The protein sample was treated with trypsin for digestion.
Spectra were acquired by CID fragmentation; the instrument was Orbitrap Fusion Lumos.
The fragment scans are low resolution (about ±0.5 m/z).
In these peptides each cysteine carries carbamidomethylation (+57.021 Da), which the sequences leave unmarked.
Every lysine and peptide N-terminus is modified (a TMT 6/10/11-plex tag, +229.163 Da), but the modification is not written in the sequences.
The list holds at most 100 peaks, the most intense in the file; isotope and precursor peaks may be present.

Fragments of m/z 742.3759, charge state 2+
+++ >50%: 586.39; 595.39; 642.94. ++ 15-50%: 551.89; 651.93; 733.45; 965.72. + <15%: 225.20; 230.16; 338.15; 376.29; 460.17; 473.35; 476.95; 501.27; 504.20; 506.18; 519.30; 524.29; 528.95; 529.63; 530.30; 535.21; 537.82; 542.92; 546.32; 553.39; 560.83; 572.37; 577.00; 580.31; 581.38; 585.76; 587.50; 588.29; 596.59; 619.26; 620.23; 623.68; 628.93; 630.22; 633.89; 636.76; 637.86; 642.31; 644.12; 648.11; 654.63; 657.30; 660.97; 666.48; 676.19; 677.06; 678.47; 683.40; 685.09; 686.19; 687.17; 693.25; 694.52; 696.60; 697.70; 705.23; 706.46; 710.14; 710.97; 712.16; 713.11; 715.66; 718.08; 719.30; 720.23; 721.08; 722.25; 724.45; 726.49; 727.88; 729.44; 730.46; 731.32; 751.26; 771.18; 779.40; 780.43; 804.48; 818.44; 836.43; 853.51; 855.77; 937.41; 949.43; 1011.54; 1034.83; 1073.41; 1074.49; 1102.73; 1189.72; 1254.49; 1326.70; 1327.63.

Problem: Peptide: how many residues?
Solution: The peptide has 11 residues.

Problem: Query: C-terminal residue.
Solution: Tyrosine (Y).

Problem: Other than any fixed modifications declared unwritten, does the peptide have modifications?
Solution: No, none.

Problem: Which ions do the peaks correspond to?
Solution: 519.30 y4, 705.23 y6, 666.48 b4, 779.40 b5, 836.43 b6, 965.72 b7, 1102.73 b8, 551.89 b8(2+), 595.39 b9(2+), 651.93 b10(2+), 501.27 y4-H2O, 586.39 b9-H2O(2+), 642.94 b10-H2O(2+), 733.45 precursor-H2O(2+), 780.43 b5 13C

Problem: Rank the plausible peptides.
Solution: GFTMIGEHSIY (very high, 99%)